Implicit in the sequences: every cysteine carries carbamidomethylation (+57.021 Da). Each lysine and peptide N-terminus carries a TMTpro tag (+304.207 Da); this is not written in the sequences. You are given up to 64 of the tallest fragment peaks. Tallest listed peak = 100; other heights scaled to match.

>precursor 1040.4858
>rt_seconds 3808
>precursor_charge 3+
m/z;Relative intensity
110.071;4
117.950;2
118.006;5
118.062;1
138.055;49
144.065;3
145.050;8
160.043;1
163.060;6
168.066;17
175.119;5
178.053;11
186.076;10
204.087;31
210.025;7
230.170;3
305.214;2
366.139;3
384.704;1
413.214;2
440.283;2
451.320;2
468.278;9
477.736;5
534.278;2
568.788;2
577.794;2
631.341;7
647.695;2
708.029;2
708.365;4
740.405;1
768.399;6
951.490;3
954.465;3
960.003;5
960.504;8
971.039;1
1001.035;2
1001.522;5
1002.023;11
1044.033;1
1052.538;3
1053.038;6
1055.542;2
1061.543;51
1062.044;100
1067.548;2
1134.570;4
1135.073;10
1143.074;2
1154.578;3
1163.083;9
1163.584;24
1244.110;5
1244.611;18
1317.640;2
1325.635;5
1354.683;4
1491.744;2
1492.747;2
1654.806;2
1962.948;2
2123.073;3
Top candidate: YYHGELSYLN(HexNAc2Hex4Fuc1)VTR (good, 90%)
PTMs: an N-glycan of composition HexNAc2Hex4Fuc1 on N10 | Chemical formula: C128[13C]7H208N22[15N]2O59 | Intensity explained: 75% | Bonds covered: 9 of 12
Interpreted peaks: 110.07 (imm. H); 138.06 (HexNAc fragment); 144.07 (HexNAc fragment); 168.07 (HexNAc-2H2O); 175.12 (y(1)); 186.08 (HexNAc-H2O); 204.09 (HexNAc); 305.21 (intact tag); 366.14 (HexHexNAc); 384.70 (b(3)^2); 413.21 (b(4)^2); 440.28 (a(1)); 468.28 (b(1)); 477.74 (b(5)^2); 534.28 (b(6)^2); 568.79 (b(7)-H2O^2); 577.79 (b(7)^2); 631.34 (b(2)); 708.03 (Y1^3); 708.37 (Y1^3 13C); 740.41 (a(3)); 768.40 (b(3)); 954.47 (b(5)); 960.00 (Y0^2); 960.50 (Y0^2 13C); 1061.54 (Y1^2); 1062.04 (Y1^2 13C); 1067.55 (b(6)); 1134.57 (y(10)-NH3); 1154.58 (b(7)); 1163.08 (Y2^2); 1163.58 (Y2^2 13C); 1244.11 (Y3^2); 1317.64 (b(8))

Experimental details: Species listed for the study: Acyrthosiphon pisum and Mus musculus. Sample conditions: material: tissue membrane protein fraction (pooled TMT mix of six tissues); tmt channels: kidney, heart, brain, liver, brown adipose tissue, white adipose tissue (2 replicates each), tissue mixture; extract: SDC-ACE enriched de-palmitoylated peptides; method: TMTpro labelling, high pH RP fractionation, Orbitrap Exploris 480, HCD; fraction: high pH fraction 04. Cleaved with trypsin. Precursors were fragmented using HCD.